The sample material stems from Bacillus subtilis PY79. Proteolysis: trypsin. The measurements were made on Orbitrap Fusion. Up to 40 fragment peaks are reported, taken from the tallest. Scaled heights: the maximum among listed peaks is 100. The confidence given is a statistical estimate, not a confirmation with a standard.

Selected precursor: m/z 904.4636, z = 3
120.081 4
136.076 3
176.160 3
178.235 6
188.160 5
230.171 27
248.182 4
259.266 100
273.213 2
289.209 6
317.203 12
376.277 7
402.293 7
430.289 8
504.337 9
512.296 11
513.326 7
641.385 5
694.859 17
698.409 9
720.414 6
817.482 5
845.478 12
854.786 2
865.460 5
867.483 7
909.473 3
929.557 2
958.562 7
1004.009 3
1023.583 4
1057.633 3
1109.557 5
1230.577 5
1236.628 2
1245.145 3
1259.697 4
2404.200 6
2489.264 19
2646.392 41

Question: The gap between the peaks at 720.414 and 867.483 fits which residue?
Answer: The residue mass of phenylalanine (F) is 147.068, which matches the gap of 147.069.

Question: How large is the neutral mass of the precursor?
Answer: 2710.369 Da, which is the difference m/z − 1.00728 multiplied by 3.

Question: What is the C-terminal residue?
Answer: K, lysine.

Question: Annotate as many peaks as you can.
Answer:
y1 +K(+229.16): 376.277
y3 +GA: 504.337
y5 +SE: 720.414
y6 +F: 867.483
y7 +R: 1023.583
y7 2+: 512.296
y10 2+ +YSD: 694.859
y16 2+: 1004.009
b1 +(+229.16)-S: 317.203
b2 +L: 430.289
b6: 909.473
b3-CH4SO: 513.326
b4-CH4SO: 641.385
b5-CH4SO: 698.409
b6-CH4SO: 845.478
b7-CH4SO: 958.562
b8-CH4SO: 1057.633
b10-CH4SO: 1259.697
a1: 289.209
a2: 402.293
Imm-F: 120.081
Imm-Y: 136.076
intact tag: 230.171

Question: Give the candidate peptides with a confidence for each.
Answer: {"(+229.16)-SLM(+15.99)QGFIVSDYSDRFSEGAK(+229.16)": "99%"}